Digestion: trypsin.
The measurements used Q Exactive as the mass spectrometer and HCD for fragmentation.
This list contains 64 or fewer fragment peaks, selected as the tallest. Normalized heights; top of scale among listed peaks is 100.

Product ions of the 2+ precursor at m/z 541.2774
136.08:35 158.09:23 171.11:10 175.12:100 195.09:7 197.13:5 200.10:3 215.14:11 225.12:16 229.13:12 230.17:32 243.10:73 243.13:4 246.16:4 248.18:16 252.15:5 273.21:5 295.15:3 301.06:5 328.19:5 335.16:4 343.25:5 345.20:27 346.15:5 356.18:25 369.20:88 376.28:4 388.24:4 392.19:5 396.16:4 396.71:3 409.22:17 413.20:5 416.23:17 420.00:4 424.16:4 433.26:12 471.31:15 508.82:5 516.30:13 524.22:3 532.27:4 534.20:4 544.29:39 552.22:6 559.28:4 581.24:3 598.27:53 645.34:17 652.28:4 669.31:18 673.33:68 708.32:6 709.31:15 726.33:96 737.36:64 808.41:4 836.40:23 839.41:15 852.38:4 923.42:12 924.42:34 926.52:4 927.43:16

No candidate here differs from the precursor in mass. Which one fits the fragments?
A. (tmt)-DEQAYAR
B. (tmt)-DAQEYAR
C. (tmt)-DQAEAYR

Option B, (tmt)-DAQEYAR.

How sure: 99%
Annotated peaks: 175.12 [y1] | 246.16 [y2] | 409.22 [y3] | 737.36 [y6] | 345.20 [b1] | 416.23 [b2] | 544.29 [b3] | 673.33 [b4] | 836.40 [b5] | 158.09 [y1-NH3] | 229.13 [y2-NH3] | 392.19 [y3-NH3] | 388.24 [a2] | 516.30 [a3] | 645.34 [a4] | 808.41 [a5] | 532.27 [precursor-H2O^2] | 136.08 [Y immonium] | 230.17 [tag ion]